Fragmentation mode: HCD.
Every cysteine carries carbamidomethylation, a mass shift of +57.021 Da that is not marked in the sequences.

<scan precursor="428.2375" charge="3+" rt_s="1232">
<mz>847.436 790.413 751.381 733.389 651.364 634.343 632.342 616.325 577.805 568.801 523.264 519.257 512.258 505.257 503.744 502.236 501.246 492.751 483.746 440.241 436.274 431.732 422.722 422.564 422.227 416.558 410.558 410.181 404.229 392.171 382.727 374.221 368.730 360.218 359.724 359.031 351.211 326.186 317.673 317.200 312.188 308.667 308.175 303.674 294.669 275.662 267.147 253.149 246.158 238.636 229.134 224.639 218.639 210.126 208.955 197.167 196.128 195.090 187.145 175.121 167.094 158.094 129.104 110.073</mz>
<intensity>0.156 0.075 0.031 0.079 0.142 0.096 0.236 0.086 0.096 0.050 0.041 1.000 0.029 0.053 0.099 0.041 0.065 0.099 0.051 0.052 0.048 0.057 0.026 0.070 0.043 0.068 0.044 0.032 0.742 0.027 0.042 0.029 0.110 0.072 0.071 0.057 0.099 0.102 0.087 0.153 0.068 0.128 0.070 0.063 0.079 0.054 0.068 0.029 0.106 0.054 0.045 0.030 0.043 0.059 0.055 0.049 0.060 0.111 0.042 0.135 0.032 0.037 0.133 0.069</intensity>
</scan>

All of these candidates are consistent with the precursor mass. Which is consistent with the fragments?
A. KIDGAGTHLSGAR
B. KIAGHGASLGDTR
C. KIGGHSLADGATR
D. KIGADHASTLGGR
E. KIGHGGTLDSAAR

The answer is E, KIGHGGTLDSAAR.

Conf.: 0.99
Annotated peaks:
mz,ion
110.073,imm. H
158.094,y1-NH3
167.094,GH-CO internal
175.121,y1
195.090,GH internal
210.126,b4-NH3++
218.639,b4++
229.134,y2-NH3
238.636,b5-NH3++
246.158,y2
267.147,b6-NH3++
275.662,b6++
308.175,IGH internal
317.200,y3
317.673,b7-NH3++
326.186,b7++
382.727,b8++
404.229,y4
422.564,precursor-NH3+++
431.732,b9-NH3++
436.274,b4
440.241,b9++
483.746,y10-H2O++
492.751,y10++
501.246,y5-H2O
502.236,y5-NH3
512.258,y11-H2O++
519.257,y5
568.801,y12-H2O++
577.805,y12++
632.342,y6
634.343,b7-NH3
651.364,b7
733.389,y7
790.413,y8
847.436,y9